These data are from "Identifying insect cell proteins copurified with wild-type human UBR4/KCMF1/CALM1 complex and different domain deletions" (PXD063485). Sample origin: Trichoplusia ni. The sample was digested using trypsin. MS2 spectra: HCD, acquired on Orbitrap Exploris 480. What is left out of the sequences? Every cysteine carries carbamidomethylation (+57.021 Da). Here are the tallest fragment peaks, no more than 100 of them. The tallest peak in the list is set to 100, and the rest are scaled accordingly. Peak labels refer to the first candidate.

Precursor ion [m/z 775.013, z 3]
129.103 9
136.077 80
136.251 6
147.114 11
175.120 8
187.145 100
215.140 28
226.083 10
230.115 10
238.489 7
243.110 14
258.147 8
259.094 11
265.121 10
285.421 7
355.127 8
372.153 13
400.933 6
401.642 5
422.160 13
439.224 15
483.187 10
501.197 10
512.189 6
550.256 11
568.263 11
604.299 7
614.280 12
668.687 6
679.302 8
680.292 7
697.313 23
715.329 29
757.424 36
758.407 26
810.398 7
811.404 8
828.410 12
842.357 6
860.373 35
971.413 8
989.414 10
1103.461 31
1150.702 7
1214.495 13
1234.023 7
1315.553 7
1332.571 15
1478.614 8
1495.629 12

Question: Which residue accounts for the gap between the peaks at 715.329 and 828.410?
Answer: The interval measures 113.081 and matches leucine or isoleucine (L/I), residue mass 113.084.

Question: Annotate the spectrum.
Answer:
y1-H2O	129.10
Y immonium	136.08
y1	147.11
a2	187.15
b2	215.14
int TQ	230.12
int NQ	243.11
y2-H2O	258.15
int EE	259.09
int YT	265.12
int ENQ	372.15
int EYE	422.16
y3	439.22
int EENQ	501.20
y4-H2O	550.26
y4	568.26
y5-H2O	679.30
y5	697.31
b6	715.33
b7-H2O	810.40
b7	828.41
y6-H2O	842.36
y6	860.37
y7-H2O	971.41
y7	989.41
y8	1103.46
y9-NH3	1214.50
y10-NH3	1315.55
y10	1332.57
y11-NH3	1478.61
y11	1495.63

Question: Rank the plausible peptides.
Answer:
1) TIEENQIYTQNEYEEYEK 99%

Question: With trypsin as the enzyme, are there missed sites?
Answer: No missed cleavages.

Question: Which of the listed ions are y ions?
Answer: y1, y3, y4, y5, y6, y7, y8, y10 and y11.

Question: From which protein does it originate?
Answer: Nucleobindin-2 isoform X1 (LOC113493950, A0A7E5VHL9), residues 323 to 340.